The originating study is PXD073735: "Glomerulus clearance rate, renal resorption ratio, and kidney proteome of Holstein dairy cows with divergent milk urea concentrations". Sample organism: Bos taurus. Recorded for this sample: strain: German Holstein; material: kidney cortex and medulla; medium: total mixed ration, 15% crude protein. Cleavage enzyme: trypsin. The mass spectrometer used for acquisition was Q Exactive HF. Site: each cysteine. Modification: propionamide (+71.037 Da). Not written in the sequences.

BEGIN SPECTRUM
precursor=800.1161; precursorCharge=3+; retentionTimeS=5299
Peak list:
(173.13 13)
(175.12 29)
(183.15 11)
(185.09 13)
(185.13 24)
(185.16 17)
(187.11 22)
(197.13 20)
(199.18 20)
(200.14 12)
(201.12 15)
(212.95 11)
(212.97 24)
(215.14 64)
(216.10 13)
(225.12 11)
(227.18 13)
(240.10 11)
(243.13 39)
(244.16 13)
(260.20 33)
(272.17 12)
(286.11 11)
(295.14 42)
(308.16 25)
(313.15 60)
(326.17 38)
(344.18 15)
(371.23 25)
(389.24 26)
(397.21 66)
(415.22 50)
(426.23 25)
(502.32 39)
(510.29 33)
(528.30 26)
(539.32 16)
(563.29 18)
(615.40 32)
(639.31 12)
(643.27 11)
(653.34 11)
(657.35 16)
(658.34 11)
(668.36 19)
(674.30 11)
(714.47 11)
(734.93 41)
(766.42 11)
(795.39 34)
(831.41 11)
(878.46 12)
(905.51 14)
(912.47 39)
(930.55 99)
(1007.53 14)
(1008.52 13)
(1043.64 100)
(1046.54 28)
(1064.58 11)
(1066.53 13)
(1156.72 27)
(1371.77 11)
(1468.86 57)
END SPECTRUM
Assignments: 260.20 (y(2) +LK); 389.24 (y(3) +E); 502.32 (y(4) +L); 615.40 (y(5) +L); 714.47 (y(6) +V); 930.55 (y(8) +ES); 1043.64 (y(9) +L); 1156.72 (y(10) +L); 1468.86 (y(13) +PSQ); 734.93 (y(13)^2+); 243.13 (b(2) +EI); 344.18 (b(3) +T); 415.22 (b(4) +A); 528.30 (b(5) +I); 657.35 (b(6) +E); 831.41 (b(8) +SS); 371.23 (y(3)-H2O); 225.12 (b(2)-H2O); 326.17 (b(3)-H2O); 397.21 (b(4)-H2O); 510.29 (b(5)-H2O); 912.47 (b(9)-H2O); 215.14 (a(2)); 185.09 (int PS); 185.13 (int AI); 187.11 (int SV); 197.13 (int VP); 199.18 (int LL-CO); 216.10 (int SQ); 227.18 (int LL); 295.14 (int PSQ-H2O); 313.15 (int PSQ); 426.23 (int PSQL); 539.32 (int PSQLL); 668.36 (int PSQLLE)
Top candidate: EITAIESSVPSQLLESVLLELK, probability 0.99
Modified residues: none; Molecular formula: C107H184N24O37; Monoisotopic mass: 2397.3254 Da; Error: +0.4 ppm; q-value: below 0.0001; Protein match: Nuclear pore complex protein Nup155 (NUP155, A0A3Q1M9F3); Position in protein: 752-773; Taxon: Bos taurus; Precursor neutral mass: 2397.326 Da; Residues the ladder does not order: E1-I2, P10-Q12, E15-S16, L21-K22